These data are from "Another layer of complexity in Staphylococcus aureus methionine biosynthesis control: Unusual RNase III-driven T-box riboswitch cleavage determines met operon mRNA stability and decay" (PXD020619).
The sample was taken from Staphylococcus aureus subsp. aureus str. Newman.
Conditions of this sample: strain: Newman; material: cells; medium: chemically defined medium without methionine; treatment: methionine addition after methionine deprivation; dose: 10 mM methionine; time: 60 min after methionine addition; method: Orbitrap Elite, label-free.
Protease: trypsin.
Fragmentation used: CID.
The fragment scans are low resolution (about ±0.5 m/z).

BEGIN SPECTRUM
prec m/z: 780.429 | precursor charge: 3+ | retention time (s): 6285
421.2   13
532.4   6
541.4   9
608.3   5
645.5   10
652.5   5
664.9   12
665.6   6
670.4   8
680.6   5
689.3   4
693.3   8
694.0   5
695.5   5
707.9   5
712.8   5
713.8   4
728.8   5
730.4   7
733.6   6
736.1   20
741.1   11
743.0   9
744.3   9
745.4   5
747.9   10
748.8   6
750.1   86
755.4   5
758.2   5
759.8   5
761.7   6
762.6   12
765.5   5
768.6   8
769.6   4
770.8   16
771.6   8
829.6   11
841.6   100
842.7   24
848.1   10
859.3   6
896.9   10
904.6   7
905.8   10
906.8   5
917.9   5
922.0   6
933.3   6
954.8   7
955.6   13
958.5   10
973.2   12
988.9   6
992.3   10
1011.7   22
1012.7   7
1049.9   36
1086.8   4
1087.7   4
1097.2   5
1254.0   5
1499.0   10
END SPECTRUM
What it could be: {"IKDEEDVEKELGLPVLGSIQK": "99%"}
PTMs: none; Molecular formula: C103H175N25O36; Share of listed intensity explained: 59%; Species: Staphylococcus aureus
Labelled peaks:
841.6,y(8)
750.1,b(13)^2+
1049.9,y(19)^2+
842.7,y(8) 13C
1011.7,y(10)
664.9,b(11)^2+
829.6,b(7)
741.1,b(13)-H2O^2+
992.3,y(18)^2+
645.5,y(6)
958.5,b(8)
1499.0,b(13)
848.1,b(15)^2+
743.0,y(20)^3+
693.3,b(12)^2+
1012.7,y(10) 13C
954.8,y(9)
730.4,b(6)
904.6,b(16)^2+
933.3,b(17)^2+
532.4,y(5)
1097.2,b(20)^2+
608.3,b(10)^2+